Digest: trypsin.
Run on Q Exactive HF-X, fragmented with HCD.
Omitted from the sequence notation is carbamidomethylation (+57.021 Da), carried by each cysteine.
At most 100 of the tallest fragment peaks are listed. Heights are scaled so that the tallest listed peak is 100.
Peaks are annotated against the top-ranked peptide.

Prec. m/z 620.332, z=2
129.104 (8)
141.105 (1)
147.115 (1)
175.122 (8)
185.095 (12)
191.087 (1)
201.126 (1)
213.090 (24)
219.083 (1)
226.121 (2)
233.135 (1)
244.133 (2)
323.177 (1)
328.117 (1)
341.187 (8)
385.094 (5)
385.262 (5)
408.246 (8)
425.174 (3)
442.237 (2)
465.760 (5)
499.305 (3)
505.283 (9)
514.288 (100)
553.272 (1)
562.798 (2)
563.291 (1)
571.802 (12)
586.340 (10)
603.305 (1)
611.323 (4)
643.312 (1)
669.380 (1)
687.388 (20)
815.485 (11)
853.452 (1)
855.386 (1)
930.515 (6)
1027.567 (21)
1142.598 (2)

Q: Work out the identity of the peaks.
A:
* 175.122 = y_1 +R
* 385.262 = y_3 +PI
* 499.305 = y_4 +N
* 586.340 = y_5 +S
* 687.388 = y_6 +T
* 815.485 = y_7 +K
* 408.246 = y_7++
* 930.515 = y_8 +D
* 465.760 = y_8++
* 1027.567 = y_9 +P
* 514.288 = y_9++
* 1142.598 = y_10 +D
* 571.802 = y_10++
* 213.090 = b_2 +PD
* 425.174 = b_4 +PD
* 553.272 = b_5 +K
* 669.380 = y_6-H2O
* 505.283 = y_9-H2O++
* 562.798 = y_10-H2O++
* 563.291 = y_10-NH3++
* 185.095 = a_2
* 611.323 = precursor-H2O++
* 244.133 = internal-DK
* 328.117 = internal-DPD
* 341.187 = internal-PDK
* 442.237 = internal-PDKT
* 643.312 = internal-PDKTSN

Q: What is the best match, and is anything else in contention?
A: PDPDKTSNPIR (0.99)